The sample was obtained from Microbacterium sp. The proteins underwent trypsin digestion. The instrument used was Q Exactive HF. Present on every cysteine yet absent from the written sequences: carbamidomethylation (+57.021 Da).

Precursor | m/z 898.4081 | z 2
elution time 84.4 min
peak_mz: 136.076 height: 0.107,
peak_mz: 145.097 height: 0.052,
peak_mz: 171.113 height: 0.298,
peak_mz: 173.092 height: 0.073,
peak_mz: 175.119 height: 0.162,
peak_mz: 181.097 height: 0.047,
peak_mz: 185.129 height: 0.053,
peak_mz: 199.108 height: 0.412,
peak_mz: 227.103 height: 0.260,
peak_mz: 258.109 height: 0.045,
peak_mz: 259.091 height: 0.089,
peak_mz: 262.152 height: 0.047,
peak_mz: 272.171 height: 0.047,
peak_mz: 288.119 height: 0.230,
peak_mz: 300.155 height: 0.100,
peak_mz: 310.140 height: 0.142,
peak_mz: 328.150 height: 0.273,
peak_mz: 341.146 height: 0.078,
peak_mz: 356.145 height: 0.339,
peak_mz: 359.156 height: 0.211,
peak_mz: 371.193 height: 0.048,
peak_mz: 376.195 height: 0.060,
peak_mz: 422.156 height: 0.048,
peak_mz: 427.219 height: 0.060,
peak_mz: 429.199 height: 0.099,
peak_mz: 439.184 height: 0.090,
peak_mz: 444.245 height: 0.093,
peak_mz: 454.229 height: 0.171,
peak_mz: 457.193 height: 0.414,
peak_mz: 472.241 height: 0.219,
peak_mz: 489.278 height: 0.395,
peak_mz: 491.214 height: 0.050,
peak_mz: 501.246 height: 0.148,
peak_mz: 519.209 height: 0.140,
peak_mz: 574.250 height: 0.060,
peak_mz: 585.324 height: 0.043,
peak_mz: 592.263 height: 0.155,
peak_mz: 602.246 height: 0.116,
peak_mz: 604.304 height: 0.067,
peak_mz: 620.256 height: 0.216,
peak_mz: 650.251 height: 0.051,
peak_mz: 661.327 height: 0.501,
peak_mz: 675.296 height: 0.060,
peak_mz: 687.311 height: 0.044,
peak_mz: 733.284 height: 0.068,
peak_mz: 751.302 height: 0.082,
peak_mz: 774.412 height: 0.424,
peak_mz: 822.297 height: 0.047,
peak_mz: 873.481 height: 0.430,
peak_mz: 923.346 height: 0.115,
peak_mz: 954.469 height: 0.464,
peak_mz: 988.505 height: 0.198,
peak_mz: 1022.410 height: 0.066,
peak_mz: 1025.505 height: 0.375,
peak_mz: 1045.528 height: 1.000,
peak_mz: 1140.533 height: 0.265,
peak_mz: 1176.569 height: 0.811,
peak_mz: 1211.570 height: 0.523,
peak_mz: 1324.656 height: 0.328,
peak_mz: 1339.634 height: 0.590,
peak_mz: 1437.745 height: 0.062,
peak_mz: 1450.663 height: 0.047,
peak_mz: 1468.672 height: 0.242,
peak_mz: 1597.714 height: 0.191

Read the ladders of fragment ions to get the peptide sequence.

The neutral mass of the precursor (m/z 898.4081, 2+) is 1794.802 Da.

The y-ion series, read from the C-terminus, with a start of 19.018 (water plus a proton):
y1 175.119: +156.101 = R
y2 262.152: +87.033 = S
y3 376.195: +114.043 = N
y4 489.278: +113.083 = L/I
y5 604.304: +115.026 = D
y6 661.327: +57.023 = G
y7 774.412: +113.085 = L/I
y8 873.481: +99.069 = V
y9 988.505: +115.024 = D
y10 1045.528: +57.023 = G
y11 1176.569: +131.041 = M
y12 1339.634: +163.065 = Y
y13 1468.672: +129.038 = E
y14 1597.714: +129.042 = E
Remaining mass between the last y ion and MH+: 198.09 = a gap that fits P + T (order open)

b ions in order from the N-terminus, measured from a proton (1.007):
b2 199.108: +198.101 = a gap that fits P + T (order open)
b3 328.150: +129.042 = E
b4 457.193: +129.043 = E
b5 620.256: +163.063 = Y
b6 751.302: +131.046 = M
b8 923.346: +172.044 = a gap that fits D + G (order open)
b9 1022.410: +99.064 = V

Together the steps give <gap 198.101>EEYMGDVLGDLNSR, with each open stretch written as its mass. Read L as L or I.

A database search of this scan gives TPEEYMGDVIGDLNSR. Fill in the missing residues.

198.101 = TP (calculated 198.100)
Calculated mass 1794.809 Da; observed 1794.802 Da.

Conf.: secure, 99%
Assigned peaks:
m/z 136.08: imm(Y)
m/z 171.11: a2
m/z 175.12: y1
m/z 181.10: b2-H2O
m/z 199.11: b2
m/z 227.10: internal-PE
m/z 259.09: internal-EE
m/z 262.15: y2
m/z 300.16: a3
m/z 310.14: b3-H2O
m/z 328.15: b3
m/z 356.15: internal-PEE
m/z 376.20: y3
m/z 422.16: internal-EEY
m/z 429.20: a4
m/z 439.18: b4-H2O
m/z 457.19: b4
m/z 489.28: y4
m/z 519.21: internal-PEEY
m/z 592.26: a5
m/z 602.25: b5-H2O
m/z 604.30: y5
m/z 620.26: b5
m/z 650.25: internal-PEEYM
m/z 661.33: y6
m/z 733.28: b6-H2O
m/z 751.30: b6
m/z 774.41: y7
m/z 873.48: y8
m/z 923.35: b8
m/z 988.51: y9
m/z 1022.41: b9
m/z 1045.53: y10
m/z 1176.57: y11
m/z 1339.63: y12
m/z 1450.66: y13-H2O
m/z 1468.67: y13
m/z 1597.71: y14
Looks chimeric with: TADALIADAPGIADYYR (2+), giving b2 173.09, b3 288.12, b4 359.16, b5 472.24, y3 501.25, b6 585.32, y5 687.31, y8 954.47, y9 1025.51, y10 1140.53, y11 1211.57, y12 1324.66, y13 1437.75